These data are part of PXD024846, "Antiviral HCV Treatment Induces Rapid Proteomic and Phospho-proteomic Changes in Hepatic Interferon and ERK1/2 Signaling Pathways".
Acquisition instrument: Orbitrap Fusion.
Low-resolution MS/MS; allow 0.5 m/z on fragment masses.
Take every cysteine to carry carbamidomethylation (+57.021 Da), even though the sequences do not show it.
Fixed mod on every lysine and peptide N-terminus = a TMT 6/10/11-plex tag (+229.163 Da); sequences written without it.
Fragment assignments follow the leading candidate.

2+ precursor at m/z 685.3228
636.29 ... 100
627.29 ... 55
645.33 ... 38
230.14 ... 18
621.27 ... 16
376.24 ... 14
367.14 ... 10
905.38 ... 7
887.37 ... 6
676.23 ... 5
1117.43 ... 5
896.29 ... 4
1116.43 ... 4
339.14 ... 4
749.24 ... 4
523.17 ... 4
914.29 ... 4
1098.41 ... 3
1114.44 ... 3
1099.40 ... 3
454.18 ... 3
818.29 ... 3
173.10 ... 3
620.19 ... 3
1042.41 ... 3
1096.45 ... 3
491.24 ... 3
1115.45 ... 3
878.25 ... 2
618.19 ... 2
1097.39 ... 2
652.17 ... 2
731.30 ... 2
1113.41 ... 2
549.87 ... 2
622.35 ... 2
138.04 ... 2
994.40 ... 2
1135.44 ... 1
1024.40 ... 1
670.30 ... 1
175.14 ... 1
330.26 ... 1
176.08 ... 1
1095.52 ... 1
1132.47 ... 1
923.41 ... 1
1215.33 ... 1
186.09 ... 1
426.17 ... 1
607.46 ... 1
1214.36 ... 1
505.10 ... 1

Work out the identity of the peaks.
376.24  y1
491.24  y2
620.19  y3
749.24  y4
367.14  b1
454.18  b2
621.27  b3
818.29  y5-H3PO4
905.38  y6-H3PO4
523.17  b3-H3PO4
652.17  b4-H3PO4
896.29  b6-H3PO4
339.14  a1
636.29  parent-H3PO4++
676.23  parent-H2O++
622.35  b3 M+1

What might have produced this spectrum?
HSS[Phospho]EEDK, probability 0.95

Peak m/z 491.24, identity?
It is y2 at m/z 491.24: the last 2 residues (DK), charge 1+.

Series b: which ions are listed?
b1, b2 and b3.

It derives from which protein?
Serine/threonine-protein kinase PRP4 homolog (PRP4K, Q13523), residues 59 to 65.

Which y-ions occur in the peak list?
y1, y2, y3 and y4.